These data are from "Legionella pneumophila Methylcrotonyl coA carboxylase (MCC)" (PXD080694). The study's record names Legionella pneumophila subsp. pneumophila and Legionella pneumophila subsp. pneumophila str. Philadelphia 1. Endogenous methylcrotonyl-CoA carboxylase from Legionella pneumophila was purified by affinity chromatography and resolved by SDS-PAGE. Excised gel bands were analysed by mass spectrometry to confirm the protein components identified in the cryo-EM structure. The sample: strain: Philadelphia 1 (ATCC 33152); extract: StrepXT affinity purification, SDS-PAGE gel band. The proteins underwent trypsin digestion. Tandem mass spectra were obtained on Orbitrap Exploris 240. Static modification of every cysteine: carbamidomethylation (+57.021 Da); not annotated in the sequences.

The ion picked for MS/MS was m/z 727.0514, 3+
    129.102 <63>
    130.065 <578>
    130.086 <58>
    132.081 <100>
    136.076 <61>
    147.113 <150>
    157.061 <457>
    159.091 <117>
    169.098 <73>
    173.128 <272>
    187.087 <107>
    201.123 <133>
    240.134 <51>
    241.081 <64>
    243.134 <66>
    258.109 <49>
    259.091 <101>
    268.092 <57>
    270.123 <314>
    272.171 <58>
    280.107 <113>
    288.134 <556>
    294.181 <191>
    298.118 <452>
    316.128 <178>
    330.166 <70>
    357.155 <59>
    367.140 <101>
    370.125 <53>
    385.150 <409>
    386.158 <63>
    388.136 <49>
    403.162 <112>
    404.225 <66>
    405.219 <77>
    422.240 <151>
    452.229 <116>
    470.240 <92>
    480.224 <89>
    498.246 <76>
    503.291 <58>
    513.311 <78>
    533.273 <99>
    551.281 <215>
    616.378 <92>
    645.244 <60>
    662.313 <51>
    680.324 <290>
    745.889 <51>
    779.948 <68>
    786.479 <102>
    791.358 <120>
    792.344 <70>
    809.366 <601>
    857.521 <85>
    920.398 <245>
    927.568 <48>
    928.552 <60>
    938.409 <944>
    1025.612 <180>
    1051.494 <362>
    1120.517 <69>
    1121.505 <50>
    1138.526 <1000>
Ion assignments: 503.291 -> y5, 616.378 -> y6 +I, 786.479 -> y8 +GI, 857.521 -> y9 +A, 928.552 -> y10 +A, 1025.612 -> y11 +P, 513.311 -> y11++, 533.273 -> b5, 288.134 -> b3-H2O, 136.076 -> immonium Y
Matches:
1. AAYQVYEDTIPAAGIITGIGR, 80%